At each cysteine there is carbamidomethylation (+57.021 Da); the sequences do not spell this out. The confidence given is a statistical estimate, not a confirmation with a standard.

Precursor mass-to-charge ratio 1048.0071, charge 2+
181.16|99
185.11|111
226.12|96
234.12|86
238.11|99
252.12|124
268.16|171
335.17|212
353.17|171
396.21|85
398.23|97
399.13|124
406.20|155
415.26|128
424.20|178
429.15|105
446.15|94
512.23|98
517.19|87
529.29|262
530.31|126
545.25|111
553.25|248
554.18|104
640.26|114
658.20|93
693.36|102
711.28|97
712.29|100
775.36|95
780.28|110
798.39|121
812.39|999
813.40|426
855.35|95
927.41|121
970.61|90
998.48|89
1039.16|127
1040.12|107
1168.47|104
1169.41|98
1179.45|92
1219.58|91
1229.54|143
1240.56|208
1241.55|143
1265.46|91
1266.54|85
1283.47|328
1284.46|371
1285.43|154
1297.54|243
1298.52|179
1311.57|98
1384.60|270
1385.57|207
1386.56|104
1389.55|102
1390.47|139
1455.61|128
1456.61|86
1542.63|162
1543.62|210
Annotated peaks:
| m/z | ion |
|---|---|
| 268.16 | y2+ +LK(+8) |
| 415.26 | y3+ +F |
| 529.29 | y4+ +N |
| 812.39 | y7+ +PSV |
| 927.41 | y8+ +D |
| 1240.56 | y11+ +PSE |
| 1297.54 | y12+ +G |
| 1384.60 | y13+ +S |
| 1455.61 | y14+ +A |
| 1542.63 | y15+ +S |
| 252.12 | b3+ +PGP |
| 353.17 | b4+ +T |
| 424.20 | b5+ +A |
| 553.25 | b6+ +E |
| 640.26 | b7+ +S |
| 711.28 | b8+ +A |
| 798.39 | b9+ +S |
| 855.35 | b10+ +G |
| 1168.47 | b13+ +PSE |
| 1283.47 | b14+ +D |
| 398.23 | y3-NH3+ |
| 512.23 | y4-NH3+ |
| 234.12 | b3-H2O+ |
| 335.17 | b4-H2O+ |
| 406.20 | b5-H2O+ |
| 780.28 | b9-H2O+ |
| 1265.46 | b14-H2O+ |
| 396.21 | a5+ |
| 1039.16 | precursor-H2O++ |
| 554.18 | b6+ iso1 |
| 813.40 | y7+ iso1 |
| 1241.55 | y11+ iso1 |
| 1266.54 | b14-H2O+ iso1 |
| 1298.52 | y12+ iso1 |
| 1385.57 | y13+ iso1 |
| 1456.61 | y14+ iso1 |
First choice: PGPTAESASGPSEDPSVNFLK(+8) [99%]
PTMs: a heavy SILAC label on K21; Formula: C84[13C]6H139N21[15N]2O34; Calculated mass: 2093.9997 Da; Protein: Sequestosome-1 (SQSTM1, Q13501); Residues: 218-238; Organism: Homo sapiens; Precursor neutral mass: 2094.000 Da; Residues the ladder does not order: P1-P3, P11-E13, P15-V17, L20-K21

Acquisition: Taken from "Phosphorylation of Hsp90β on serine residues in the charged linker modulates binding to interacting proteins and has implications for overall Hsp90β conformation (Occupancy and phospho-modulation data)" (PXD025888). Source organism: Homo sapiens. Acquisition was done on Orbitrap Fusion. The fragment scans are low resolution (about ±0.5 m/z).